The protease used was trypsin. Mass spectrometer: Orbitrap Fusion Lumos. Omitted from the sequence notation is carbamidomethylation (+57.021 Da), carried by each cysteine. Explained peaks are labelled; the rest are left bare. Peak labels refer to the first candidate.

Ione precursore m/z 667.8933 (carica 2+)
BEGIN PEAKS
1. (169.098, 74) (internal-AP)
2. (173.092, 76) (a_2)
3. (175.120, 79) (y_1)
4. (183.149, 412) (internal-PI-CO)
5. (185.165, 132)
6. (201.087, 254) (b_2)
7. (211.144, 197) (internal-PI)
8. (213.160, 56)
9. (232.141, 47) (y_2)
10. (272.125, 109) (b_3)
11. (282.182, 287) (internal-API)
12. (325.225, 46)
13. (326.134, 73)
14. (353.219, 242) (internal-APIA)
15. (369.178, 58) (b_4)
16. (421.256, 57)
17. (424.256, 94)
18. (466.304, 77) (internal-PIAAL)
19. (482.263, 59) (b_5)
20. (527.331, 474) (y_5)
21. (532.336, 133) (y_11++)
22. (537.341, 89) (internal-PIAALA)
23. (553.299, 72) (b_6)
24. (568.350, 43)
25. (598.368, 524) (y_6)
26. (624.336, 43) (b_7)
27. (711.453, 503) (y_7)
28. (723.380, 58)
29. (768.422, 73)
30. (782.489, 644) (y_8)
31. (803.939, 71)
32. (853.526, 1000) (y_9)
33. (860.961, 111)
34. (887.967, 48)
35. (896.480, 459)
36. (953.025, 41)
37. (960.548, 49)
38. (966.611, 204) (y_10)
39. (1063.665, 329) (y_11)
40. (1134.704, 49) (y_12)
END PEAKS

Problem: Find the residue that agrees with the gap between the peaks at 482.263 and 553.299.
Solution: The two peaks differ by 71.036; this matches alanine (A), residue mass 71.037.

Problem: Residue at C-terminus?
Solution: That is arginine (R).

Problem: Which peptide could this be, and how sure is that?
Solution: AEAPIAALAPVVGR
Match probability: 99%

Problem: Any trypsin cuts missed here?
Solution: No missed sites.